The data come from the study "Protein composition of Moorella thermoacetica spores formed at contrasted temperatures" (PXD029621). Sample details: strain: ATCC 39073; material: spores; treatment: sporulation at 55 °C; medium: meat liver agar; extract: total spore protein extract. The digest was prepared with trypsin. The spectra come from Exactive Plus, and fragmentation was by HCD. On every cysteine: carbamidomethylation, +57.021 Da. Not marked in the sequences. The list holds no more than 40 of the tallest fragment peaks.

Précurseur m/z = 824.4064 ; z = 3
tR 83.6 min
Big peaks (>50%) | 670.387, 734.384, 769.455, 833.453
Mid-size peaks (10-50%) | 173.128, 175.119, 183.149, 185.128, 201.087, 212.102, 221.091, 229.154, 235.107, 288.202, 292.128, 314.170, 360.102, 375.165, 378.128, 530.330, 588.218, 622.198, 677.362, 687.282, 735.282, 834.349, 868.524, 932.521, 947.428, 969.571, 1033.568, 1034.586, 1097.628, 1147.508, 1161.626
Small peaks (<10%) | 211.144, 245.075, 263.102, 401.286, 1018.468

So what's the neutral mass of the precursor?
The neutral mass is 2470.197 Da, from (m/z − 1.00728) × 3.

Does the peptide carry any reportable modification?
Reportable modification: yes; oxidation on M18.

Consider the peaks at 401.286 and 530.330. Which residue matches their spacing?
A residue mass of 129.043, that of glutamate (E), matches the observed gap of 129.044.

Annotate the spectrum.
175.12 (y1+) | 288.20 (y2+) | 401.29 (y3+) | 530.33 (y4+) | 677.36 (y5+) | 734.38 (y6+) | 833.45 (y7+) | 932.52 (y8+) | 1033.57 (y9+) | 1161.63 (y11+) | 263.10 (b2+) | 378.13 (b3+) | 622.20 (b5+) | 735.28 (b6+) | 834.35 (b7+) | 947.43 (b8+) | 1018.47 (b9+) | 1147.51 (b10+) | 670.39 (y6-CH4SO+) | 769.46 (y7-CH4SO+) | 868.52 (y8-CH4SO+) | 969.57 (y9-CH4SO+) | 1097.63 (y11-CH4SO+) | 235.11 (a2+) | 185.13 (LA internal) | 201.09 (AE internal) | 221.09 (YG internal) | 245.08 (DE internal) | 292.13 (YGA internal) | 314.17 (LAE internal) | 360.10 (DDE internal)

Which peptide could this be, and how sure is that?
* FDDEDLVLAEYGATVVGM[+15.9949]EILR (very high)

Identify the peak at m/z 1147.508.
What appears at m/z 1147.508 is b10+, namely the first 10 residues (FDDEDLVLAE), charge 1+.

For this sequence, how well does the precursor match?
The deviation from the calculated m/z of 824.4052 is +1.5 ppm.

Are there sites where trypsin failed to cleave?
Missed sites: 0.

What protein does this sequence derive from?
Global transcriptional regulator CodY (codY, Q2RJP4), residues 139 to 160 (shared; other genes: 1).